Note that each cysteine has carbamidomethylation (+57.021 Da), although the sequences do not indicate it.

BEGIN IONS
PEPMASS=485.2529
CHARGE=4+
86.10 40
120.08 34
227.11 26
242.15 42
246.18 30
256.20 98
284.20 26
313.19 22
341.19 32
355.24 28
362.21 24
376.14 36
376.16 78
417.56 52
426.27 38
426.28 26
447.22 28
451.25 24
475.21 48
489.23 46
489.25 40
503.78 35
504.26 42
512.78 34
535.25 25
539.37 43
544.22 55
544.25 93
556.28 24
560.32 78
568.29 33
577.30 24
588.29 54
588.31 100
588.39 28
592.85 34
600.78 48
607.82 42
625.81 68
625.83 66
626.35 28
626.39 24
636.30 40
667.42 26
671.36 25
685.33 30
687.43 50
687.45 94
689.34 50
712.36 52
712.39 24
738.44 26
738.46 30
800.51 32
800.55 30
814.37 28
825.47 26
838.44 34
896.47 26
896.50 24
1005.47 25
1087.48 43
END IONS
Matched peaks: y3+ +HGK 341.19; y5+ +TN 556.28; y6+ +E 685.33; y7+ +E 814.37; y10+ +GSE 1087.48; y10++ 544.22; y11++ +L 600.78; y12++ +A 636.30; b2+ +LQ 242.15; b3+ +L 355.24; b4+ +A 426.27; b5+ +L 539.37; b6+ +Q 667.42; b7+ +A 738.46; b17++ 896.47; y10-H2O++ 535.25; internal-QLA 313.19; internal-QLAL 426.28; imm(L/I) 86.10
Proposed peptide: LQLALQALGSEEETNHGK, very strong
PTMs: none; Formula: C82H136N24O30; Error: -1.5 ppm; Protein: Liprin-beta-1 (PPFIBP1, Q86W92); Residues: 701-718; Species: Homo sapiens; Precursor neutral mass: 1936.982 Da; Order taken from the database: L1-Q2, G9-E11, T14-N15, H16-G17

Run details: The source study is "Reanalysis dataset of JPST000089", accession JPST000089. Material from Homo sapiens was analysed. Recorded for this sample: strain: TIG-120; material: dermal fibroblast cells. The digest was prepared with trypsin. Acquisition was done on TripleTOF 5600.